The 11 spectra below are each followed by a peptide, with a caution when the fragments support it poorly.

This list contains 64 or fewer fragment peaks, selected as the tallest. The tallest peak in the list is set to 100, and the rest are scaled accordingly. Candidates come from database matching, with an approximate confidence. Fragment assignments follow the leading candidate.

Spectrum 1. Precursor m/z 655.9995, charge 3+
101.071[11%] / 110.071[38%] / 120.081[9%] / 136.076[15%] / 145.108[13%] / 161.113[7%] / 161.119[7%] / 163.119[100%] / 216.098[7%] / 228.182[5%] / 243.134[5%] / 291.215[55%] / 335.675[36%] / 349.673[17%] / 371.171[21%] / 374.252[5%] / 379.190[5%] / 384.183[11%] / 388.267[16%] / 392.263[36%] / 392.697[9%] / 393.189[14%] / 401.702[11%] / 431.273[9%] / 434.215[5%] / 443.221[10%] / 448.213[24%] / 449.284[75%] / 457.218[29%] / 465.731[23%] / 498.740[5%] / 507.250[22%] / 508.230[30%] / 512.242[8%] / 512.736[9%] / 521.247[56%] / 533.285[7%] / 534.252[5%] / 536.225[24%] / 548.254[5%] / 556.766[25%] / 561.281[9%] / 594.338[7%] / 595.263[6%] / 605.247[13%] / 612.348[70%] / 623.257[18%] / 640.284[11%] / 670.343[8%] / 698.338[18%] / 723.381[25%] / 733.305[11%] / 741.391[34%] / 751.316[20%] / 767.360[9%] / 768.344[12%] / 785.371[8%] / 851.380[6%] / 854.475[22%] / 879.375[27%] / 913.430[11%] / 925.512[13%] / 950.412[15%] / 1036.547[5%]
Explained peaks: no assignments
Candidate: unknown
Observed mass: 1964.977 Da

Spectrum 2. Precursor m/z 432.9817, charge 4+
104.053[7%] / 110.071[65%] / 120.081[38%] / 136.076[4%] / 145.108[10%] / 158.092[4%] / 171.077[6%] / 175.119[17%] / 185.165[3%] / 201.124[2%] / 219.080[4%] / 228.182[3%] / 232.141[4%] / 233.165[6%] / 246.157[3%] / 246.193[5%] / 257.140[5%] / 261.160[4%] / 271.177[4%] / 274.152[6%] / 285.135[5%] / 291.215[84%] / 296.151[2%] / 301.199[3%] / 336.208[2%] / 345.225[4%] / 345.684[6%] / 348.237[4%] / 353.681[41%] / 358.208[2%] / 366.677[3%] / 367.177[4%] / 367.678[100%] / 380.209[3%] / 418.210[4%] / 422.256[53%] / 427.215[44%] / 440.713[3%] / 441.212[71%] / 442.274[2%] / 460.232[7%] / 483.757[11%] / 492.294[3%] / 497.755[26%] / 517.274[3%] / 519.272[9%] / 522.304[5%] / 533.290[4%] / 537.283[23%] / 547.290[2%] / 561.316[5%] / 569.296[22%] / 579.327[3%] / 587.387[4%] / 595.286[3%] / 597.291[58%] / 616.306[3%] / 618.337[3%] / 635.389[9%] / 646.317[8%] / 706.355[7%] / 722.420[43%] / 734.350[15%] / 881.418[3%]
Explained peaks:
- 104.053: imm M
- 110.071: imm H
- 120.081: imm F
- 145.108: intact tag
- 233.165: int. FL-CO
- 246.157: a1
- 257.140: int. HF-CO
- 261.160: int. FL
- 274.152: b1
- 285.135: int. HF
- 291.215: y1
- 367.678: b4 2+
- 422.256: y2
- 441.212: b5 2+
- 460.232: b2
- 497.755: b6 2+
- 519.272: y3-H2O
- 537.283: y3
- 547.290: b7 2+
- 569.296: a3
- 597.291: b3
- 618.337: y4-H2O
- 706.355: a4
- 734.350: b4
- 881.418: b5
Candidate: [iTRAQ4plex]-EWHHFLVVN[Deamidated]MK[iTRAQ4plex] [99%]
Theoretical neutral mass: 1727.9061 Da
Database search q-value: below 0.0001
Observed mass: 1727.898 Da

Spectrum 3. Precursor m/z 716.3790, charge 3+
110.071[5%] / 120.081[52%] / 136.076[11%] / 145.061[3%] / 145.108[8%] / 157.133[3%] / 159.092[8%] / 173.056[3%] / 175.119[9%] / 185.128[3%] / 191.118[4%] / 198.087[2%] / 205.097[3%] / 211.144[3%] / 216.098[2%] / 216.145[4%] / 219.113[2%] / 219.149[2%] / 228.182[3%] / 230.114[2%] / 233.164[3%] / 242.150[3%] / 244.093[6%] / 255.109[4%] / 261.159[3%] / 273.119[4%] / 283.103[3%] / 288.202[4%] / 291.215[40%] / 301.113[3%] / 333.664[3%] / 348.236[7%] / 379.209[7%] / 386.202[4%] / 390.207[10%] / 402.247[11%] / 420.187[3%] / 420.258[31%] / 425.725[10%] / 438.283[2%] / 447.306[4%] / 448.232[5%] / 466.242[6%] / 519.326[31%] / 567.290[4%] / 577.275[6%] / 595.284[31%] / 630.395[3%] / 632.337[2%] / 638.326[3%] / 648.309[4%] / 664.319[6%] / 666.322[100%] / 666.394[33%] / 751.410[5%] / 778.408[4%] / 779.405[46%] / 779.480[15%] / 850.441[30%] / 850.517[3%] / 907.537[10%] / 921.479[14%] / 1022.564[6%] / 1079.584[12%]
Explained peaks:
- 120.081: imm F
- 136.076: imm Y
- 145.061: int. GN[Deamidated]-CO
- 145.108: intact tag
- 157.133: int. AL-CO
- 173.056: int. GN[Deamidated]
- 185.128: int. AL
- 191.118: int. AF-CO
- 205.097: int. FG
- 216.145: b1
- 219.113: int. AF
- 233.164: int. LF-CO
- 242.150: int. GAL
- 244.093: int. N[Deamidated]GA
- 261.159: int. LF
- 291.215: y1
- 301.113: int. GN[Deamidated]GA
- 379.209: b2
- 402.247: y2-H2O
- 420.258: y2
- 448.232: b3-H2O
- 466.242: b3
- 519.326: y3
- 567.290: a4
- 577.275: b4-H2O
- 595.284: b4
- 638.326: a5
- 648.309: b5-H2O
- 666.322: b5
- 666.394: y4
- 751.410: a6
- 779.405: b6
- 779.480: y5
- 850.441: b7
- 850.517: y6
- 907.537: y7
- 921.479: b8
- 1022.564: y8
- 1079.584: y9
Candidate: [iTRAQ4plex]-AYSEALAAFGN[Deamidated]GALFVEK[iTRAQ4plex] [99%]
Theoretical neutral mass: 2146.1190 Da
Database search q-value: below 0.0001
Observed mass: 2146.115 Da

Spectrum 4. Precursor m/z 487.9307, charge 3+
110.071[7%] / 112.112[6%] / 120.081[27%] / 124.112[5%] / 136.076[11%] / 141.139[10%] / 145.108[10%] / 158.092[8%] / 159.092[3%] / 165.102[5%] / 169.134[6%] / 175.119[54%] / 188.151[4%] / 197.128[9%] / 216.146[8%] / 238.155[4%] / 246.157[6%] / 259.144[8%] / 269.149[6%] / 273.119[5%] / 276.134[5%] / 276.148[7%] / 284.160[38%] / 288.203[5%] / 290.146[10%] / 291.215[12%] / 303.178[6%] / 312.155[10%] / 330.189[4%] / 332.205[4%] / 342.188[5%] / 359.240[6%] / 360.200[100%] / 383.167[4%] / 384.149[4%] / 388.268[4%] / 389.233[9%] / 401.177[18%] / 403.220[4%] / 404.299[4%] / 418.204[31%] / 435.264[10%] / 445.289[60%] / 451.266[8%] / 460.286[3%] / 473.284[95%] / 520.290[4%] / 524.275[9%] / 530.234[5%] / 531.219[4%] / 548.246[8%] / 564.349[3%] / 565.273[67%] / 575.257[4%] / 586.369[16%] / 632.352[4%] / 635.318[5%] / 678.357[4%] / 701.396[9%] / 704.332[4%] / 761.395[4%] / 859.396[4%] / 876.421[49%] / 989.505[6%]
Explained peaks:
- 120.081: imm F
- 145.108: intact tag
- 158.092: y1-NH3
- 169.134: int. T[Dehydrated]L-CO
- 175.119: y1
- 188.151: a1
- 197.128: int. T[Dehydrated]L
- 216.146: b1
- 273.119: y2-NH3
- 276.134: int. FQ
- 290.146: y2
- 303.178: b2
- 312.155: int. IDT[Dehydrated]
- 332.205: a3
- 342.188: b3-H2O
- 360.200: b3
- 401.177: y3-NH3
- 418.204: y3
- 445.289: a4
- 473.284: b4
- 548.246: y4-NH3
- 565.273: y4
- 586.369: b5
- 678.357: y5
- 701.396: b6
- 761.395: y6
- 859.396: y7-NH3
- 876.421: y7
- 989.505: y8
Candidate: [iTRAQ4plex]-ASGIIDT[Dehydrated]LFQDR [90%]
Theoretical neutral mass: 1460.7745 Da
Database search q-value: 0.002
Organism: Mus musculus
Observed mass: 1460.770 Da

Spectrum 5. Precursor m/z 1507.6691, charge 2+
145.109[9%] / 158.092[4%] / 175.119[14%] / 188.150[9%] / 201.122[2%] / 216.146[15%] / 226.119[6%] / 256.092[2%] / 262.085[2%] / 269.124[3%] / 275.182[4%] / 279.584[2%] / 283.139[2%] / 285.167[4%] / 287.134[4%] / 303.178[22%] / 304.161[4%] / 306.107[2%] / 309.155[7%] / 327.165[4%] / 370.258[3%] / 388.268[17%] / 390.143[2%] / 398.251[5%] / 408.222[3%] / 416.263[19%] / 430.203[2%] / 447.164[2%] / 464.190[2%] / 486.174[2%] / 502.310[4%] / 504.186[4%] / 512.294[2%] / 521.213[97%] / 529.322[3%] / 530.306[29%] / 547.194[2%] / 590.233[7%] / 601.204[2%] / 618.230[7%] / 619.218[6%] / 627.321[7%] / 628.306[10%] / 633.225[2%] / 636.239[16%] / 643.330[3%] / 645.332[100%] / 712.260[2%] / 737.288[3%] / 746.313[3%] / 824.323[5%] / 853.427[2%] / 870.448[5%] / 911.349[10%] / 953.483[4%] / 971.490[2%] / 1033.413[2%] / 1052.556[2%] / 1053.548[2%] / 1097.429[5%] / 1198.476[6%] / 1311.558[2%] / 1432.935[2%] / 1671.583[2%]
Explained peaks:
- 145.109: intact tag
- 158.092: y1-NH3
- 175.119: y1
- 188.150: a1
- 201.122: int. SL
- 216.146: b1
- 226.119: int. PQ
- 262.085: int. TC[Carbamidomethyl]
- 275.182: a2
- 285.167: b2-H2O
- 287.134: y2-NH3
- 303.178: b2
- 304.161: y2
- 309.155: int. PQT-H2O
- 327.165: int. PQT
- 388.268: a3
- 390.143: int. TC[Carbamidomethyl]Q
- 398.251: b3-H2O
- 416.263: b3
- 447.164: y3-NH3
- 464.190: y3
- 502.310: a4
- 504.186: y4-NH3
- 512.294: b4-H2O
- 521.213: y4
- 530.306: b4
- 618.230: y5-H2O
- 619.218: y5-NH3
- 627.321: b5-H2O
- 628.306: b5-NH3
- 636.239: y5
- 645.332: b5
- 737.288: y6
- 824.323: y7
- 870.448: b7
- 911.349: y8
- 953.483: b8-H2O
- 971.490: b8
- 1052.556: b9-H2O
- 1097.429: y9
- 1198.476: y10
- 1311.558: y11
Candidate: [iTRAQ4plex]-ASLNDPQTVTC[Carbamidomethyl]QENLTWSSTN[Deamidated]GC[Carbamidomethyl]ER with an M+1 precursor [90%]
Theoretical neutral mass: 3012.3311 Da
Organism: Mus musculus
Observed mass: 3013.324 Da (M+1 peak)

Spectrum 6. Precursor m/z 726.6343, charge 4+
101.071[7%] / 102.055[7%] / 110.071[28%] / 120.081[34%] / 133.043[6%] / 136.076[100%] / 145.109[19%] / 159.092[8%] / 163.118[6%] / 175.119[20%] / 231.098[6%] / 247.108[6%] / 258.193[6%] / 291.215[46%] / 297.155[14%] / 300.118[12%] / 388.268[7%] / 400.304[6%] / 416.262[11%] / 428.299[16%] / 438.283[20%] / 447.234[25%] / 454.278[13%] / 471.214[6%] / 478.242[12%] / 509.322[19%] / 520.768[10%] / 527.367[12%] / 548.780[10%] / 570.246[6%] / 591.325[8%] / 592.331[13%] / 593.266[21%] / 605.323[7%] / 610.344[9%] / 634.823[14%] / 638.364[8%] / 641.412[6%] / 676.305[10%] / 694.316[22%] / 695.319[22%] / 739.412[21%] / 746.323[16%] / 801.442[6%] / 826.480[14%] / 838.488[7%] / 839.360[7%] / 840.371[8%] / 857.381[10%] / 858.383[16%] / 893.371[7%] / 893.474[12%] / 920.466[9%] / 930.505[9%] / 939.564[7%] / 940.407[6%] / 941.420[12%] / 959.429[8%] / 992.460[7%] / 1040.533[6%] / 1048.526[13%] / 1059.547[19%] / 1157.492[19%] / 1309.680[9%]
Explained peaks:
- 101.071: imm Q
- 102.055: imm E
- 110.071: imm H
- 120.081: imm F
- 145.109: intact tag
- 258.193: b1
- 291.215: y1
- 438.283: y2
- 447.234: b8 2+
- 509.322: y3
- 520.768: b9 2+
- 592.331: b5-H2O
- 610.344: b5
- 634.823: b11 2+
- 638.364: y4
- 739.412: y5
- 838.488: y6
- 1040.533: b9
Candidate: [iTRAQ4plex]-LHGGTPAN[Deamidated]FLDVGGGATVQQVTEAFK[iTRAQ4plex] [85%]
Theoretical neutral mass: 2902.5069 Da
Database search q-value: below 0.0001
Organism: Mus musculus
Observed mass: 2902.508 Da

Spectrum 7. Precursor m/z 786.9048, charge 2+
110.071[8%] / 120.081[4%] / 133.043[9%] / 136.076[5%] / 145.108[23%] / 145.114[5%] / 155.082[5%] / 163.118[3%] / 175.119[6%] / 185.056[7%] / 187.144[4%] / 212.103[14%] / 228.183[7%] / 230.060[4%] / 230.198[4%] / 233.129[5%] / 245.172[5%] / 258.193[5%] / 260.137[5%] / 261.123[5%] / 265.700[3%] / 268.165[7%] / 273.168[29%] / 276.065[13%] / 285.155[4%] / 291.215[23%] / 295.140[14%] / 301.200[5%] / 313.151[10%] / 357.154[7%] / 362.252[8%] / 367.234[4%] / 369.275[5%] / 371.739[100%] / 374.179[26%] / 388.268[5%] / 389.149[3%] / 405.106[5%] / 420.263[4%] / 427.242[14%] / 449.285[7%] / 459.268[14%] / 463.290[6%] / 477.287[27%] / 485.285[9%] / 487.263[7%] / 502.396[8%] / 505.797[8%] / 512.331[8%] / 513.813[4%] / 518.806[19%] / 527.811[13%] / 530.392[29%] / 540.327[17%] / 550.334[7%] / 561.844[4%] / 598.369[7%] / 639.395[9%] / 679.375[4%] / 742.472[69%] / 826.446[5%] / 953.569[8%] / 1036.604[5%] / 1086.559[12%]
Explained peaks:
- 120.081: imm F
- 136.076: imm Y
- 145.108: intact tag
- 260.137: b1
- 291.215: y1
- 357.154: b2-NH3
- 362.252: y2
- 374.179: b2
- 449.285: y3
- 459.268: a3
- 487.263: b3
- 550.334: y4
- 679.375: y5
- 826.446: y6
- 1086.559: y8
Candidate: [iTRAQ4plex]-N[Deamidated]NIPYFETSAK[iTRAQ4plex] [85%]
Theoretical neutral mass: 1571.8075 Da
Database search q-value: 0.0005
Organism: Mus musculus
Observed mass: 1571.795 Da

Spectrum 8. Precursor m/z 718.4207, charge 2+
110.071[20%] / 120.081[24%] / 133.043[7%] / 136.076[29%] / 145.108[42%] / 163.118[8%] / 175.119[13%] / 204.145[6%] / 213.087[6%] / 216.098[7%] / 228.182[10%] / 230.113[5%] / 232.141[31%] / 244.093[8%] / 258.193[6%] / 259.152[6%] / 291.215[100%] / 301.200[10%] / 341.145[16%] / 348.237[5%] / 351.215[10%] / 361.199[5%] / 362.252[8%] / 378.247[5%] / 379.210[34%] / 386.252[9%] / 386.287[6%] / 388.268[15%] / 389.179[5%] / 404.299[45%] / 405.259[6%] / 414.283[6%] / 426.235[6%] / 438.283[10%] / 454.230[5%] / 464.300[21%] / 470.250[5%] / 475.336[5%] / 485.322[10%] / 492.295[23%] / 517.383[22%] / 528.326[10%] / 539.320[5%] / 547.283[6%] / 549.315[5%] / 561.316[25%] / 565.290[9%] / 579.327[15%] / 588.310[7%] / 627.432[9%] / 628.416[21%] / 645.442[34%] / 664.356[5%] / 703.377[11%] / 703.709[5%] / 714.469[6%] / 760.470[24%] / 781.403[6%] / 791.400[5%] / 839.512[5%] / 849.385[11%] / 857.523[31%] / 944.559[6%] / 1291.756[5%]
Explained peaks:
- 120.081: imm F
- 145.108: intact tag
- 204.145: a1
- 213.087: int. PN[Deamidated]
- 216.098: int. N[Deamidated]Q-CO
- 232.141: b1
- 244.093: int. N[Deamidated]Q
- 291.215: y1
- 341.145: int. PN[Deamidated]Q
- 351.215: a2
- 361.199: b2-H2O
- 379.210: b2
- 386.287: y2-H2O
- 404.299: y2
- 454.230: int. PN[Deamidated]QI
- 464.300: a3
- 492.295: b3
- 517.383: y3
- 561.316: b4-H2O
- 579.327: b4
- 627.432: y4-H2O
- 628.416: y4-NH3
- 645.442: y4
- 760.470: y5
- 791.400: b6
- 857.523: y6
- 944.559: y7
Candidate: [iTRAQ4plex]-SFLSPN[Deamidated]QILK[iTRAQ4plex] [99%]
Theoretical neutral mass: 1434.8326 Da
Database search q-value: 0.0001
Organism: Mus musculus
Observed mass: 1434.827 Da

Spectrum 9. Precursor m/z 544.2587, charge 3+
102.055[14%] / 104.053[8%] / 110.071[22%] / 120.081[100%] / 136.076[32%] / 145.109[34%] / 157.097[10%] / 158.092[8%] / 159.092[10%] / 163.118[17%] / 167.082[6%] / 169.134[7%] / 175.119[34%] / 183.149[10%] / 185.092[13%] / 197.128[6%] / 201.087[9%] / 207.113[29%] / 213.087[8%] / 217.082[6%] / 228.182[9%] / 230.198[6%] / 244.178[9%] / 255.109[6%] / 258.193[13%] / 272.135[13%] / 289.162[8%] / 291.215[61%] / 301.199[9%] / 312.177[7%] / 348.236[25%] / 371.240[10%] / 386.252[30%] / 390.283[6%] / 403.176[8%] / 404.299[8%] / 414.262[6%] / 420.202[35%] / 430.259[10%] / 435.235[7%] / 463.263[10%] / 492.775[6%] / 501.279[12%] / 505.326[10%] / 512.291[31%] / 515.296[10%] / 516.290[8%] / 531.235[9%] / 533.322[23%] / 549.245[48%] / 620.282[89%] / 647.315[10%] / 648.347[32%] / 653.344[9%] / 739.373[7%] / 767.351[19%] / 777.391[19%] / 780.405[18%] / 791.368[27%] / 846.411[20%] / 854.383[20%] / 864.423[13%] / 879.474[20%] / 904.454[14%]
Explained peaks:
- 102.055: imm E
- 104.053: imm M
- 120.081: imm F
- 145.109: intact tag
- 158.092: y1-NH3
- 175.119: y1
- 201.087: int. AE
- 217.082: int. ES
- 230.198: a1
- 258.193: b1
- 272.135: y2-NH3
- 289.162: y2
- 386.252: b2
- 403.176: y3-NH3
- 420.202: y3
- 505.326: a3
- 516.290: b3-NH3
- 531.235: y4-H2O
- 533.322: b3
- 549.245: y4
- 620.282: y5
- 648.347: b4
- 767.351: y6
- 777.391: b5
- 846.411: b6-H2O
- 854.383: y7
- 864.423: b6
Candidate: [iTRAQ4plex]-IQFN[Deamidated]ESFAEMNR [99%]
Theoretical neutral mass: 1629.7579 Da
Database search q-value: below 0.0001
Organism: Mus musculus
Observed mass: 1629.754 Da

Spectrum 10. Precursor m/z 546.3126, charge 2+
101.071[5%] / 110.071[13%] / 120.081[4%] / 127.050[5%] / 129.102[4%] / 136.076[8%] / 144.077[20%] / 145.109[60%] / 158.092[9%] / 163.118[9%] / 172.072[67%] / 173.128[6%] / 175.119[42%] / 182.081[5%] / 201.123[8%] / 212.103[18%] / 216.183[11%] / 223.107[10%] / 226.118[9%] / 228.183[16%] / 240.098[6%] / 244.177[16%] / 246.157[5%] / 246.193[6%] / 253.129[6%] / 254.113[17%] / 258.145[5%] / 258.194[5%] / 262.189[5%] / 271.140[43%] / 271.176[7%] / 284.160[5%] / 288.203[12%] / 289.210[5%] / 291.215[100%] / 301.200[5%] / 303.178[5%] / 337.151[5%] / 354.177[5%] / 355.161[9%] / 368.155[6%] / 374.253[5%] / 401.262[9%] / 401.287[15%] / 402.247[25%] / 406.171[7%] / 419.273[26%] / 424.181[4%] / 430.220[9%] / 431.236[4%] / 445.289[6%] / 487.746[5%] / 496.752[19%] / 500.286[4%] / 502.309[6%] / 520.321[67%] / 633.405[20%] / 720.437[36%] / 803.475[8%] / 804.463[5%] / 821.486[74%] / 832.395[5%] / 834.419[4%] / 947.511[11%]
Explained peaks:
- 101.071: imm Q
- 144.077: a2
- 145.109: intact tag
- 172.072: b2
- 173.128: int. VT-CO
- 201.123: int. VT
- 253.129: b3-H2O
- 254.113: b3-NH3
- 258.145: int. GVT
- 271.140: b3
- 291.215: y1
- 354.177: b4-H2O
- 355.161: b4-NH3
- 401.262: y2-H2O
- 402.247: y2-NH3
- 419.273: y2
- 502.309: y3-H2O
- 520.321: y3
- 633.405: y4
- 720.437: y5
- 803.475: y6-H2O
- 804.463: y6-NH3
- 821.486: y6
Candidate: NGVTSLTQK[iTRAQ4plex] [99%]
Theoretical neutral mass: 1090.6104 Da
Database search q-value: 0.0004
Observed mass: 1090.611 Da

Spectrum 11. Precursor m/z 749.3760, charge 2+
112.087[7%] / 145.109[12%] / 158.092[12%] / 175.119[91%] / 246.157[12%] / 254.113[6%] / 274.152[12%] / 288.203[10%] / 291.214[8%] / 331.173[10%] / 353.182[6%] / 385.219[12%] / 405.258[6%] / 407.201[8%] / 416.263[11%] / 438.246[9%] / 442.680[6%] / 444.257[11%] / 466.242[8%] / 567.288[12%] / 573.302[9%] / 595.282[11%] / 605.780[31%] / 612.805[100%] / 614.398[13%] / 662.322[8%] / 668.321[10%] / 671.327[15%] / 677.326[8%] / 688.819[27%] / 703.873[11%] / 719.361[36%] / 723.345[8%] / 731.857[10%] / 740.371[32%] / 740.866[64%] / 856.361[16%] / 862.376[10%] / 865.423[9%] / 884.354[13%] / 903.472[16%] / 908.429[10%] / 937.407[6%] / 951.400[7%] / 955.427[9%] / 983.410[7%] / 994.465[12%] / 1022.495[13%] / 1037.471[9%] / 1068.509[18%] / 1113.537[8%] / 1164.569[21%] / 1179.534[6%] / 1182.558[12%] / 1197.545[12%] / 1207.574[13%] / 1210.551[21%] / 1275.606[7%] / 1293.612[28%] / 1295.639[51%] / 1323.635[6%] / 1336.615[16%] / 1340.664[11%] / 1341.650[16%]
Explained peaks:
- 112.087: imm R-NH3
- 145.109: intact tag
- 158.092: y1-NH3
- 175.119: y1
- 246.157: a1
- 274.152: b1
- 288.203: y2
- 331.173: b2
- 385.219: y3-NH3
- 416.263: a3
- 444.257: b3
- 567.288: a4
- 595.282: b4
- 612.805: y10 2+
- 614.398: y5
- 740.371: prec-H2O 2+
- 740.866: prec-NH3 2+
- 856.361: a6
- 884.354: b6
- 903.472: y7
- 1037.471: y8-NH3
- 1182.558: a9
- 1207.574: y10-NH3
- 1210.551: b9
- 1295.639: a10
- 1323.635: b10
Candidate: [iTRAQ4plex]-EGIEC[Carbamidomethyl]EVINLR and a sodium ion in place of a proton (+21.982 Da), position not fixed by the fragments [90%]
Organism: Mus musculus
Observed mass: 1496.737 Da

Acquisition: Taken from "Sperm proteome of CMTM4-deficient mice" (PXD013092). The sample was prepared from Mus musculus. Recorded for this sample: material: sperm; itraq mix: Cmtm4 knockout and wild type. Digestion enzyme: trypsin. The spectra were recorded on Q Exactive.